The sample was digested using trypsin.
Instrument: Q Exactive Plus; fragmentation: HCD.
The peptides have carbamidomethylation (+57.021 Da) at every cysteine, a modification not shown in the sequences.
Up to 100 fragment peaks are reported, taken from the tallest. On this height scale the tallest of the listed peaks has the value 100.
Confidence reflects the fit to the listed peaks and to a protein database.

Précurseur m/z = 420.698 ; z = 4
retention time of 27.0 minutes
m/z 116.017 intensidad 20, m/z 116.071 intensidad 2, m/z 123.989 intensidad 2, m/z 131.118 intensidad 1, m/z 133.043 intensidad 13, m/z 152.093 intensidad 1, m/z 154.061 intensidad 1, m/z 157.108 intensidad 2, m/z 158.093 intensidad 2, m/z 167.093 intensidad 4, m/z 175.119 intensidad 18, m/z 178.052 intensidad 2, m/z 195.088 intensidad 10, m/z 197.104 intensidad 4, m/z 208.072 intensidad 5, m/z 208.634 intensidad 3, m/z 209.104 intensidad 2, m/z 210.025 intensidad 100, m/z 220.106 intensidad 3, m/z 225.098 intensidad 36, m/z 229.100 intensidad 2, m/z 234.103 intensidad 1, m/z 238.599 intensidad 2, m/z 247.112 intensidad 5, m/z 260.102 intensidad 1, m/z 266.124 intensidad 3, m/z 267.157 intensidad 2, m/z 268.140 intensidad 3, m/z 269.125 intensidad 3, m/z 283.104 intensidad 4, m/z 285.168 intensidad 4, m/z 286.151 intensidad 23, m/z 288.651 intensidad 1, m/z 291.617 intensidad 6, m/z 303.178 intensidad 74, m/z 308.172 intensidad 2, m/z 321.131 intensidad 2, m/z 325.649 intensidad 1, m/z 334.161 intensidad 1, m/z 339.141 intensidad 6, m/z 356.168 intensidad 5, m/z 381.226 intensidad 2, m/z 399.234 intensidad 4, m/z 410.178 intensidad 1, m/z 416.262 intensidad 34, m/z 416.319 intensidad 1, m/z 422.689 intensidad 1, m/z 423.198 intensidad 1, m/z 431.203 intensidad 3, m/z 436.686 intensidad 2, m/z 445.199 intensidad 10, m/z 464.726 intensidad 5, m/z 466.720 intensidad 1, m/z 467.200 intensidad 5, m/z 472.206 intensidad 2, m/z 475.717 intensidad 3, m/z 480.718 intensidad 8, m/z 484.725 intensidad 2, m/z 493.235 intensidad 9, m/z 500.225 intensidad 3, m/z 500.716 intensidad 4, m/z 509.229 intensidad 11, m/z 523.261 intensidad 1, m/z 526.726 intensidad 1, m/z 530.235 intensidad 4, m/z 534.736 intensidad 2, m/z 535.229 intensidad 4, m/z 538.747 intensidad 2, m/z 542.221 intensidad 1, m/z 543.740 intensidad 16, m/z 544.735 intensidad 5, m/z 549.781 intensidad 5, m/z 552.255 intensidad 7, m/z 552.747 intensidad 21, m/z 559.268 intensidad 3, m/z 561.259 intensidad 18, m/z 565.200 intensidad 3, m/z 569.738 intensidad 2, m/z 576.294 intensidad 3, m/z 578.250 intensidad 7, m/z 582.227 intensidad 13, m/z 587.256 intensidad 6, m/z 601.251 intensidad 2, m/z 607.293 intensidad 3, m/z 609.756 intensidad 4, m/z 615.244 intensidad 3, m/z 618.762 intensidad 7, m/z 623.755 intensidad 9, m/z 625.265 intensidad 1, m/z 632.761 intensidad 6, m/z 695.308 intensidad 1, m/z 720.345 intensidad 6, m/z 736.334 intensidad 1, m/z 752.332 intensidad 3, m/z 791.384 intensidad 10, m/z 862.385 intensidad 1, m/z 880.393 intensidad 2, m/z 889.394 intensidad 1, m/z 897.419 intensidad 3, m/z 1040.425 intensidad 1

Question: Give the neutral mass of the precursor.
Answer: Neutral mass = 4 × (m/z − 1.00728) = 1678.763 Da.

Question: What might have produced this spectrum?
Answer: SHNQDLGHAGSCLQR (near certain, 99%)

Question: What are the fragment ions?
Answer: y1 +R (175.119) | y2 +Q (303.178) | y2 2+ (152.093) | y3 +L (416.262) | y3 2+ (208.634) | y4 +C (576.294) | y4 2+ (288.651) | y6 +GS (720.345) | y7 +A (791.384) | y8 2+ +H (464.726) | y9 2+ +G (493.235) | y10 2+ +L (549.781) | y11 2+ +D (607.293) | b2 +SH (225.098) | b3 +N (339.141) | b4 +Q (467.200) | b4 2+ (234.103) | b5 +D (582.227) | b5 2+ (291.617) | b6 +L (695.308) | b7 +G (752.332) | b8 +H (889.394) | b8 2+ (445.199) | b9 2+ +A (480.718) | b10 2+ +G (509.229) | b11 2+ +S (552.747) | b12 2+ +C (632.761) | y1-H2O (157.108) | y1-NH3 (158.093) | y2-H2O (285.168) | y2-NH3 (286.151) | y3-NH3 (399.234) | y4-NH3 (559.268) | y9-NH3 2+ (484.725) | b3-H2O (321.131) | b5-NH3 (565.200) | b5-NH3 2+ (283.104) | b8-NH3 2+ (436.686) | b9-NH3 2+ (472.206) | b10-H2O 2+ (500.225) | b10-NH3 2+ (500.716) | b11-H2O 2+ (543.740) | b12-H2O 2+ (623.755) | a2 (197.104) | internal-GH-CO (167.093) | internal-GH (195.088) | internal-HA (209.104) | internal-GHA (266.124) | internal-LGH (308.172) | internal-DLGH (423.198) | immonium C(cam) (133.043)

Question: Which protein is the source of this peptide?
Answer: Collagen IV NC1 domain-containing protein (L5515_016234, A0AAE9FCB0, Caenorhabditis briggsae), residues 1592 to 1606 (other genes whose proteins hold it: 3).

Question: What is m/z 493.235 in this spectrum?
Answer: The peak at m/z 493.235 is the ion y9 2+, which here means the last 9 residues (GHAGSCLQR), charge 2+.

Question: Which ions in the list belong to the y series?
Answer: y1, y2, y3, y4, y6, y7, y8, y9, y10 and y11.

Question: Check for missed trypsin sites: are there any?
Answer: No missed sites.